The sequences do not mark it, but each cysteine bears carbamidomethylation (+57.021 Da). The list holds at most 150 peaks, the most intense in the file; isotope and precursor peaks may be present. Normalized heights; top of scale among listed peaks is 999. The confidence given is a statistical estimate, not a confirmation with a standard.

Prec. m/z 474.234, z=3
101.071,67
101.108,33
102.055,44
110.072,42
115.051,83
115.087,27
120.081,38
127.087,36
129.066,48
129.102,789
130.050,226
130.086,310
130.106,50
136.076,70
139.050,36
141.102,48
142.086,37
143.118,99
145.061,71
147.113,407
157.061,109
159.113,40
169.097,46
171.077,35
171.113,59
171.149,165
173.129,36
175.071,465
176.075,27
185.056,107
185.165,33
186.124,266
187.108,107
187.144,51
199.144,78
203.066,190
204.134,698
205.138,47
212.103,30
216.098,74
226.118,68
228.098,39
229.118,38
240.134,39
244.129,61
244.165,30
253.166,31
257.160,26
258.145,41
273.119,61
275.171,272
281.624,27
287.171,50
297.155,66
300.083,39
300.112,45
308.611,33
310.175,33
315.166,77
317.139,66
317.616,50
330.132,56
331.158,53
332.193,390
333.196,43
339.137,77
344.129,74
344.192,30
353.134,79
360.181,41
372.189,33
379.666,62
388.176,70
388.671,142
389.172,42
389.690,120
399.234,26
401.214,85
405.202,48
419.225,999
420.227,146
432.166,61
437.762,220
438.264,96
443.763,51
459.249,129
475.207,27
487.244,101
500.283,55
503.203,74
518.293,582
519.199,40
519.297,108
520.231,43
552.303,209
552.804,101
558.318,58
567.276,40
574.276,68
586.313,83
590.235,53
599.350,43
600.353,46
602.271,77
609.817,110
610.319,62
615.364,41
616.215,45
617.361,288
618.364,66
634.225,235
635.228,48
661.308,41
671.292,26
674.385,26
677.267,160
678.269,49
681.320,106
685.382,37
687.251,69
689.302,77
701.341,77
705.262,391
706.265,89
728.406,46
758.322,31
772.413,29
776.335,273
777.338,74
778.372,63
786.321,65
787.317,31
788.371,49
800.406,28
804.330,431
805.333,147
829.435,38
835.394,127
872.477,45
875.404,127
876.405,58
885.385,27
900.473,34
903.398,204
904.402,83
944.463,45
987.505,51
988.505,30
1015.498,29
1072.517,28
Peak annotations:
y1	147.113
y2	204.134
y3	275.171
y4	332.193
y5	419.225
y6	518.293
y7	617.361
y11^2+	552.303
y12^2+	609.817
b2	203.066
b5	634.225
b5^2+	317.616
b6	705.262
b6^2+	353.134
b7	804.330
b8	903.398
y1-H2O	129.102
y1-NH3	130.086
y2-H2O	186.124
y2-NH3	187.108
y3-H2O	257.160
y3-NH3	258.145
y4-NH3	315.166
y5-H2O	401.214
y6-H2O	500.283
y7-H2O	599.350
b2-H2O	185.056
b3-H2O	300.083
b5-H2O	616.215
b5-H2O^2+	308.611
b6-H2O	687.251
b6-H2O^2+	344.129
b7-H2O	786.321
b8-H2O	885.385
a2	175.071
a6	677.267
a7	776.335
a8	875.404
internal GA-CO	101.071
internal GA	129.066
internal SG	145.061
internal VV-CO	171.149
internal VV	199.144
internal SGA	216.098
internal VSG-H2O	226.118
internal VSG	244.129
internal SGAG	273.119
internal CR	317.139
internal CRA	388.176
internal DCR	432.166
internal CRAV	487.244
internal DCRA	503.203
internal SDCR	519.199
immonium K	101.108
y1-H2O M+1	130.106
a2 M+1	176.075
y2 M+1	205.138
y4 M+1	333.196
y5 M+1	420.227
y6 M+1	519.297
y11^2+ M+1	552.804
y12^2+ M+1	610.319
y7 M+1	618.364
b5 M+1	635.228
a6 M+1	678.269
b6 M+1	706.265
a7 M+1	777.338
b7-H2O M+1	787.317
b7 M+1	805.333
a8 M+1	876.405
b8 M+1	904.402
Top candidate: DSDCRAVVVSGAGK (99%)
Bond coverage: 11 of 13; Protein match: Delta(3,5)-Delta(2,4)-dienoyl-CoA isomerase, mitochondrial (Ech1, O35459); Neutral mass: 1419.680 Da
Apparently also in the isolation window: LGPNEQYK, 2+, precursor 474.74. Ions: b2 171.113, y2 310.175, y4 567.276, y5 681.320, y6 778.372, y7 835.394

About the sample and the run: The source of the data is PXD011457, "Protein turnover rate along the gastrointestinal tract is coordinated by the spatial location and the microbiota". The sample comes from Mus musculus. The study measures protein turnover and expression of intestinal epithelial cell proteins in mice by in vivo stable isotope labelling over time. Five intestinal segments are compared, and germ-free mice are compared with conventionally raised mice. Recorded for this sample: fraction: SAX fraction pH 11. The proteins were cleaved with trypsin. Spectra were acquired by HCD fragmentation.